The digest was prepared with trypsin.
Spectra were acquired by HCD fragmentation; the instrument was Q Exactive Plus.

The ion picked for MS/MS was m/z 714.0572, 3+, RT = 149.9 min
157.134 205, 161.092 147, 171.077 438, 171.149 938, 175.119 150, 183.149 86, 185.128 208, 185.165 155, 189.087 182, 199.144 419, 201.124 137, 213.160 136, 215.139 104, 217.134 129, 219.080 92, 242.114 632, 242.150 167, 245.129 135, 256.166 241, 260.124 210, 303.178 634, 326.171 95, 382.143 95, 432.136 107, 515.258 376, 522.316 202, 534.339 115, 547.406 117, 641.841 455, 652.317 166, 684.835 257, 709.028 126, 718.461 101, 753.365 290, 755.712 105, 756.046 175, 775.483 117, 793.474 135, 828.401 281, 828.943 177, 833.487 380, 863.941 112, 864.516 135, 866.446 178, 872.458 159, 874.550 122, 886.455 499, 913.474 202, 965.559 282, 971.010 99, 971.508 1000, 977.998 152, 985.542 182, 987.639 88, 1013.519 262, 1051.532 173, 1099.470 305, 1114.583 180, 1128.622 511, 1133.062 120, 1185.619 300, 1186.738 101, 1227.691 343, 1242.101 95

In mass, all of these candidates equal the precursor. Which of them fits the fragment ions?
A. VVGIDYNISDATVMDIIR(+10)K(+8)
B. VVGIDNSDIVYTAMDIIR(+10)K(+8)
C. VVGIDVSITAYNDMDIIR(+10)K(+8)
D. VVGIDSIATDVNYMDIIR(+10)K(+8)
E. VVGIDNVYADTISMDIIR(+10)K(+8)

Answer: B

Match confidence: very high, 99%
Fragment assignments: a2+ = 171.149 | b2+ = 199.144 | b3+ = 256.166 | int. DNSD = 432.136 | y4+ = 547.406 | y6+ = 793.474 | y14++ = 828.943 | y7+ = 864.516 | y15++ = 886.455 | y8+ = 965.559 | y17++ = 971.508 | y9+ = 1128.622 | y10+ = 1227.691